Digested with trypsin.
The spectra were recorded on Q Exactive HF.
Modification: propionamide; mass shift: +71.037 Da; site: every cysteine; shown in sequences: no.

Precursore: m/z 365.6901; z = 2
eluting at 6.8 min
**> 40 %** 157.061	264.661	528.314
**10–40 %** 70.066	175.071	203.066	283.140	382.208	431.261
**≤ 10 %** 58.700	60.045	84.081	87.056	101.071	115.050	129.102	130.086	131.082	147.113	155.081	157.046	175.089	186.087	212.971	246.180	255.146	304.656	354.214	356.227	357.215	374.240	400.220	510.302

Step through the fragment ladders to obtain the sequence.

From precursor m/z 365.6901 and charge 2+, the neutral mass comes to 729.366 Da.

The y series goes from the C-terminus, and its starting value is water plus a proton (19.018):
y1 147.113: +128.095 = K
y2 246.180: +99.067 = V
y3 374.240: +128.060 = Q
y4 431.261: +57.021 = G
y5 528.314: +97.053 = P
Difference between MH+ and the last y ion: 202.06 = a gap that may be A + M, or D + S (this step gives no order)

These steps get as far as <202.06>PGQVK, leaving the gaps open.

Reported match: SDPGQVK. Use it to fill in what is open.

The gap of 202.06 is SD, calculated 202.059.
The whole peptide comes to 729.366 Da, against 729.366 measured.

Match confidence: 99%
Ions assigned:
mz,ion
60.045,a1
70.066,imm(P)
84.081,imm(K-NH3)
101.071,imm(Q)
129.102,y1-H2O
130.086,y1-NH3
147.113,y1
155.081,internal PG
175.071,a2
186.087,internal GQ
203.066,b2
246.180,y2
264.661,y5²⁺
283.140,internal PGQ
356.227,y3-H2O
357.215,y3-NH3
374.240,y3
382.208,internal PGQV
431.261,y4
528.314,y5